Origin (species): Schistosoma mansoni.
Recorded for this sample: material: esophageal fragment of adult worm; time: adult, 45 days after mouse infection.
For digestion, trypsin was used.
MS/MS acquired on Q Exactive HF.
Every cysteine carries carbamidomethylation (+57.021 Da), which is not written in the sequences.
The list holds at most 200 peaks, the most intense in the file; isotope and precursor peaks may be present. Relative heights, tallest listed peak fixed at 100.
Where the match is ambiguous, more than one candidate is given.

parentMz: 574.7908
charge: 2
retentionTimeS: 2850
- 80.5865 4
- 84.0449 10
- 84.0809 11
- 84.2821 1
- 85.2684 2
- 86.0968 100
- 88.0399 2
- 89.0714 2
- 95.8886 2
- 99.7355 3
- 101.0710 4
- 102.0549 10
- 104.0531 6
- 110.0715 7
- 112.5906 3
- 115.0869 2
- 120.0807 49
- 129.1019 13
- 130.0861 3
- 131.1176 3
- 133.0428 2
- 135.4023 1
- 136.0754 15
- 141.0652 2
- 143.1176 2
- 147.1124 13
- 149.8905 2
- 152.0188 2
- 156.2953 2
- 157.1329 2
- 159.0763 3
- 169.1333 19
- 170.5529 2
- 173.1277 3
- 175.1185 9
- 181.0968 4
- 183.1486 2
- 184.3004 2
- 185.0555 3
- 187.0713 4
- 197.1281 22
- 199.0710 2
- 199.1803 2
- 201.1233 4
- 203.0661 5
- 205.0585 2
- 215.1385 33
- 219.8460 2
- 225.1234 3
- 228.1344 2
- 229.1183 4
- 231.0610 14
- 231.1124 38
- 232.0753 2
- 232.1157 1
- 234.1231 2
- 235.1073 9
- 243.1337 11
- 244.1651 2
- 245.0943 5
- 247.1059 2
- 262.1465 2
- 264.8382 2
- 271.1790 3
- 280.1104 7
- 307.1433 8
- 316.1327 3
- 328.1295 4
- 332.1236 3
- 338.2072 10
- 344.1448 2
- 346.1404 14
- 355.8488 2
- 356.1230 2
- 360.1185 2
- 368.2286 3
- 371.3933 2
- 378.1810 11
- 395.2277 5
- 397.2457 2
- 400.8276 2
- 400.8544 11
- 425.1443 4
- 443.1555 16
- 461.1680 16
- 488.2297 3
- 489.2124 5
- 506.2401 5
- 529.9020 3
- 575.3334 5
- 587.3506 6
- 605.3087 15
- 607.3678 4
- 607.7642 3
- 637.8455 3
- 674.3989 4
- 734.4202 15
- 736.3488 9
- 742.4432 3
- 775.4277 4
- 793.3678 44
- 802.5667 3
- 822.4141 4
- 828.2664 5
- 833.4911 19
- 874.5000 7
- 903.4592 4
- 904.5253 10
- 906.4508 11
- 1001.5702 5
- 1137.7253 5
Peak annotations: 147.11 = y1 +K; 307.14 = y2 +C; 378.18 = y3 +A; 506.24 = y4 +Q; 605.31 = y5 +V; 736.35 = y6 +M; 793.37 = y7 +G; 906.45 = y8 +L; 243.13 = b2 +EL; 129.10 = y1-18; 130.09 = y1-17; 488.23 = y4-18; 489.21 = y4-17; 225.12 = b2-18; 338.21 = b3-18; 395.23 = b4-18; 102.05 = a1; 215.14 = a2; 84.04 = E-18 immonium; 84.08 = K-17 immonium; 86.10 = L/I immonium; 101.07 = Q immonium; 104.05 = M immonium; 133.04 = C(cam) immonium
Proposed peptides:
1. ELLGMVQACK (0.99)
PTMs: only the fixed ones | Molecular formula: C48H85N13O15S2 | Bond coverage: 8 of 9 | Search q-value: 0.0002 | Precursor neutral mass: 1147.567 Da | Order taken from the database: E1-L2
Probably co-isolated: M(+15.99)PAVFTTPLR (2+, m/z 574.81): 175.12 = y1; 245.09 = b2; 316.13 = b3; 587.35 = y5; 734.42 = y6; 833.49 = y7; 904.53 = y8